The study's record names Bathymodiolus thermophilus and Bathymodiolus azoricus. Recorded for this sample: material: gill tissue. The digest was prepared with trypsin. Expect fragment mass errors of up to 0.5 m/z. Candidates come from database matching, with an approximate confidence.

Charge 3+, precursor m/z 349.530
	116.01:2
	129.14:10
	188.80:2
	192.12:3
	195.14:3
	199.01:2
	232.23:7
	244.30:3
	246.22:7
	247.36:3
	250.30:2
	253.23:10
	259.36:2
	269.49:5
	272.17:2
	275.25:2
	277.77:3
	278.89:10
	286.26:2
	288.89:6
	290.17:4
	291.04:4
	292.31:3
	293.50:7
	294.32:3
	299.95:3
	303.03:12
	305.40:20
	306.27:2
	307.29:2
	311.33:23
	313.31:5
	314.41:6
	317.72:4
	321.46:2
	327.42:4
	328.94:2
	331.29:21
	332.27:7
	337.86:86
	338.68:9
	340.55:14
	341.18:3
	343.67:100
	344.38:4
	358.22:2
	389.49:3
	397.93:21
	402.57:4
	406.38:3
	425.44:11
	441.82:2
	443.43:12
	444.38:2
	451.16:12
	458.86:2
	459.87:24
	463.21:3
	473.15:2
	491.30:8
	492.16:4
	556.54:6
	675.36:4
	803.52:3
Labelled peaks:
y1-H2O 129.14
y2 244.30
b2 253.23
y5 2+ 278.89
b5 2+ 303.03
y8 3+ 311.33
b6 2+ 337.86
p-H2O 3+ 343.67
y7 2+ 397.93
y4 443.43
y4 iso1 444.38
b8 2+ 451.16
b4 491.30
y5 556.54
b6 675.36
b7 803.52
Top candidate: DHTHLAKPK
Reliability: 99%
Calculated monoisotopic mass: 1045.5669 Da
Intensity explained: 57%
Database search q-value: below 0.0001
Neutral mass: 1045.568 Da
Stretches of unproven order: T3-H4